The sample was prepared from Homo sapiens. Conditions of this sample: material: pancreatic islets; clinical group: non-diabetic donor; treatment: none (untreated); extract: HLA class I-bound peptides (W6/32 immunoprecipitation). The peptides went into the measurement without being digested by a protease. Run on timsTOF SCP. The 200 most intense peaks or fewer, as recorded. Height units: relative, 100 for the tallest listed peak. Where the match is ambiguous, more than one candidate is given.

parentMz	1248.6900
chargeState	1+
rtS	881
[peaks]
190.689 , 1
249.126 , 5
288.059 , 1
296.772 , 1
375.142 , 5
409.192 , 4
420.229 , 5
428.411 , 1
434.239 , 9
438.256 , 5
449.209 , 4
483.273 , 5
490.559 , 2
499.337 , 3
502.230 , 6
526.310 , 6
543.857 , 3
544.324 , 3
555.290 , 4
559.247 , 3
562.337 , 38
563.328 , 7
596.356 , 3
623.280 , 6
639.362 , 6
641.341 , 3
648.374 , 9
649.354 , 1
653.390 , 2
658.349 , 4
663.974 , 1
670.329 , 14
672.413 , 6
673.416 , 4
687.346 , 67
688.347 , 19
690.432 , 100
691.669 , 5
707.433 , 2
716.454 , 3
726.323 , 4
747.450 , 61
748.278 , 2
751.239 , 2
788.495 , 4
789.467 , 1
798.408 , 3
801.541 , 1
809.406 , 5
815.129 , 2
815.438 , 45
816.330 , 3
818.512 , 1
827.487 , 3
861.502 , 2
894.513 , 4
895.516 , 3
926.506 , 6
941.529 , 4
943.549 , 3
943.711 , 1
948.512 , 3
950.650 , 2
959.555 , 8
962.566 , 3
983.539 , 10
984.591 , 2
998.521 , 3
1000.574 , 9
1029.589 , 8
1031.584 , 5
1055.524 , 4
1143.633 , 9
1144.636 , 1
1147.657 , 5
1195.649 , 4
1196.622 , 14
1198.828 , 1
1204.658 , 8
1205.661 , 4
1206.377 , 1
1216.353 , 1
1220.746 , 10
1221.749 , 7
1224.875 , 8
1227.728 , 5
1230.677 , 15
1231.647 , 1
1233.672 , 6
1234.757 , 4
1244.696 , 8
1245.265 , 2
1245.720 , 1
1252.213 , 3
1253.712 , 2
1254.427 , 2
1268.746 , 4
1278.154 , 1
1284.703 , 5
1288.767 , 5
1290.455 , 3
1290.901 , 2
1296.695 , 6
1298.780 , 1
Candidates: {"TFGKKKGPNANS": 0.99}
Mass error: +16.4 ppm
Matched intensity: 61%
Protein: Ubiquitin-like FUBI-ribosomal protein eS30 fusion protein (FAU, P62861)
Taxon: Homo sapiens
Neutral mass: 1247.683 Da
Residues the ladder does not order: P8-A10
Fragment ions: [(502.23, "y5"), (559.25, "y6"), (687.35, "y7"), (815.44, "y8"), (943.55, "y9"), (1000.57, "y10"), (1147.66, "y11"), (249.13, "b2"), (434.24, "b4"), (562.34, "b5"), (690.43, "b6"), (747.45, "b7"), (1029.59, "b10"), (1143.63, "b11"), (670.33, "y7-NH3"), (798.41, "y8-NH3"), (926.51, "y9-NH3"), (983.54, "y10-NH3"), (672.41, "b6-H2O"), (827.49, "b8-NH3"), (941.53, "b9-NH3"), (1230.68, "prec-H2O"), (1231.65, "prec-NH3"), (673.42, "b6-H2O 13C"), (688.35, "y7 13C"), (1144.64, "b11 13C")]